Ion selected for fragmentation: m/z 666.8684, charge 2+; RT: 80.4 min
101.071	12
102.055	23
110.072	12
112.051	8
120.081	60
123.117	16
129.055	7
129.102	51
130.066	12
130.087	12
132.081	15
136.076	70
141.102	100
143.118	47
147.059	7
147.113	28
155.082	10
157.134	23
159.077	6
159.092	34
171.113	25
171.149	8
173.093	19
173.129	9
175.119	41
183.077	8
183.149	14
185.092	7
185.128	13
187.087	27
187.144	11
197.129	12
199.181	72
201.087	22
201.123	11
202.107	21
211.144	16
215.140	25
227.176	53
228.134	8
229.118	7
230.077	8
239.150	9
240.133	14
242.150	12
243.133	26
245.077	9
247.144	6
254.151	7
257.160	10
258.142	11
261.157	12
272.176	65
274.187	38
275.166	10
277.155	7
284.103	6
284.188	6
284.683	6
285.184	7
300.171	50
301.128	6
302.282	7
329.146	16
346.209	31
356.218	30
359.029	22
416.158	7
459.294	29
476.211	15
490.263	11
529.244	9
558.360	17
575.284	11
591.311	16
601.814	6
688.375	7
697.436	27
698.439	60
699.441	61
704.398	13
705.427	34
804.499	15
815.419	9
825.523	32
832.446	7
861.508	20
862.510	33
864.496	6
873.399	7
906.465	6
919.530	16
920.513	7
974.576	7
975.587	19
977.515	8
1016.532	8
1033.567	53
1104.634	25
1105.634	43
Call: LWNDVFVLAQK
Chance of being right: 99%
Modified residues: none; Formula: C64H97N15O16; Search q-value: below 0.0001; Source protein: Malate synthase (Esi_0090_0061, D8LTY7); Residues: 221-231; Organism: Ectocarpus siliculosus; Observed mass: 1331.722 Da; Order not fixed by the main ion series: L1-W2, A9-Q10
Fragment ions:
ion	m/z
a2	272.176
imm. F	120.081
y9	1033.567
y1-H2O	129.102
b2	300.171
imm. W	159.092
y6	705.427
y3	346.209
y4	459.294
y1	147.113
y5	558.360
internal NDV	329.146
y8	919.530
y7	804.499
internal NDVF	476.211
y1-NH3	130.087
imm. Q	101.071
y2-NH3	258.142
y2-H2O	257.160
b4	529.244
y9-NH3	1016.532
internal WND	416.158
y10-NH3++	601.814

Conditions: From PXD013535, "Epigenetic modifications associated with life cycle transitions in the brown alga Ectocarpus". The sample is from Ectocarpus siliculosus. The peptides come from proteins digested with trypsin. The measurements used Q Exactive HF-X as the mass spectrometer and HCD for fragmentation.